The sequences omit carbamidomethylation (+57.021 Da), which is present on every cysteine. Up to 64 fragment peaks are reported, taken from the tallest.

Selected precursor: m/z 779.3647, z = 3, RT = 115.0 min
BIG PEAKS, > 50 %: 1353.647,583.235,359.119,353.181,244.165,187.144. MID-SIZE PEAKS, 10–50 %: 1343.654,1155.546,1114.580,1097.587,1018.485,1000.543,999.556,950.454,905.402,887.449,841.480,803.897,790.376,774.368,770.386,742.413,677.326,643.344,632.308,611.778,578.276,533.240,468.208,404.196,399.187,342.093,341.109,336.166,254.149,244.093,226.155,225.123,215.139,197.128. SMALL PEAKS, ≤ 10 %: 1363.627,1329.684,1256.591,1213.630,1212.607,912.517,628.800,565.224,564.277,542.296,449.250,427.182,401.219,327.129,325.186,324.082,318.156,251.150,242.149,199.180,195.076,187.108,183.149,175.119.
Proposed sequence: [-17.0265]-QIQDDFPGVPTHLDSAVECPK
How sure: almost certain, 99%
Lower-ranked matches: nothing close
Share of listed intensity explained: 66%
Backbone bonds with an ion: 15 of 20
Precursor neutral mass: 2335.072 Da
Residues whose order the peaks leave open: Q1-I2, P7-V9, S15-A16, P20-K21
Identified fragments: y2 +PK at 244.17, y3 +C at 404.20, y4 +E at 533.24, y5 +V at 632.31, y7 +SA at 790.38, y8 +D at 905.40, y9 +L at 1018.49, y10 +H at 1155.55, y10++ at 578.28, y11 +T at 1256.59, y11++ at 628.80, y12 +P at 1353.65, y12++ at 677.33, y15++ +PGV at 803.90, b2 +[-17.0265]-QI at 225.12, b3 +Q at 353.18, b4 +D at 468.21, b5 +D at 583.24, y2-H2O at 226.16, b5-H2O at 565.22, a2 at 197.13, a3 at 325.19, internal IQ at 242.15, internal QD at 244.09, internal HL at 251.15, internal PGV at 254.15, internal PTH-H2O at 318.16, internal PTH at 336.17, internal QDD at 359.12, internal FPGV at 401.22, internal PTHL at 449.25, internal PTHLD at 564.28

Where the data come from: The sample was taken from Dicentrarchus labrax. Experimental condition: material: liver; time: 85 days of feeding. Proteins were cut into peptides with trypsin. The mass spectrometer was Q Exactive.